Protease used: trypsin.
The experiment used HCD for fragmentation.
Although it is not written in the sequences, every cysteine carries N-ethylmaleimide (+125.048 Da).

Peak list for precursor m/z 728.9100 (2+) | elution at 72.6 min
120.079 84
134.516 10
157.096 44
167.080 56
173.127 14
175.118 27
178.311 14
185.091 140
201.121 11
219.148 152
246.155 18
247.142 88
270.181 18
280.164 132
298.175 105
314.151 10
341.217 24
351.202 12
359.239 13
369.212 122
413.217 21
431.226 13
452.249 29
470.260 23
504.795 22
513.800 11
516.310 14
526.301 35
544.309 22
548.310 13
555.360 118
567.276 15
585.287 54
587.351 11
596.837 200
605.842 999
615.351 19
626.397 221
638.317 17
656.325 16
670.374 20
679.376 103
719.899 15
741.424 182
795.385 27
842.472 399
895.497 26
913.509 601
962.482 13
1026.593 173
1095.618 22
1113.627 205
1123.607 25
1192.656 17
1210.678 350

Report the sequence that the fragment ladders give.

Precursor neutral mass is 1455.805 Da (m/z 728.9100, charge state 2+).

Start at 19.018 (water plus a proton) and follow the y series from the C-terminus:
y1 175.118: +156.100 = R
y2 246.155: +71.037 = A
y3 359.239: +113.084 = L/I
y5 555.360: +196.121 = possibly P + V
y6 626.397: +71.037 = A
y7 741.424: +115.027 = D
y8 842.472: +101.048 = T
y9 913.509: +71.037 = A
y10 1026.593: +113.084 = L/I
y11 1113.627: +87.034 = S
y12 1210.678: +97.051 = P
Subtracting the last y ion from MH+: 246.13 = possibly F + V

We read the b series from the N-terminus, starting from a proton (1.007):
b2 247.142: +246.135 = possibly F + V
b4 431.226: +184.084 = possibly P + S
b5 544.309: +113.083 = L/I
b6 615.351: +71.042 = A

Combined: <246.135>PSLATDA<196.121>LAR. These steps give only the mass of each gap. L = Leu or Ile.

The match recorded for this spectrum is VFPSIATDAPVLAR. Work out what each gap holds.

- VF: calculated 246.137, observed 246.135
- PV: calculated 196.121, observed 196.121
Whole peptide: calculated 1455.809 Da, measured 1455.805.

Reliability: 99%
Interpreted peaks: y12++ = 605.84; y9 = 913.51; y8 = 842.47; y12 = 1210.68; y6 = 626.40; y11 = 1113.63; y12-H2O++ = 596.84; y7 = 741.42; y10 = 1026.59; a2 = 219.15; internal PS = 185.09; internal PSI-H2O = 280.16; internal PSIA = 369.21; y5 = 555.36; internal PSI = 298.18; y13++ = 679.38; b2 = 247.14; imm F = 120.08; internal PS-H2O = 167.08; internal PSIATD = 585.29; internal PS-CO = 157.10; b5-H2O = 526.30; y1 = 175.12; y9-H2O = 895.50; internal PSIAT = 470.26; b5 = 544.31; y11-H2O = 1095.62; y10-H2O++ = 504.80; b4-H2O = 413.22; y13-H2O++ = 670.37; b6 = 615.35; y2 = 246.16; y12-H2O = 1192.66; parent-H2O++ = 719.90; internal SI-CO = 173.13; y11-H2O++ = 548.31; b4 = 431.23; y3 = 359.24; y10++ = 513.80; a6 = 587.35; internal SI = 201.12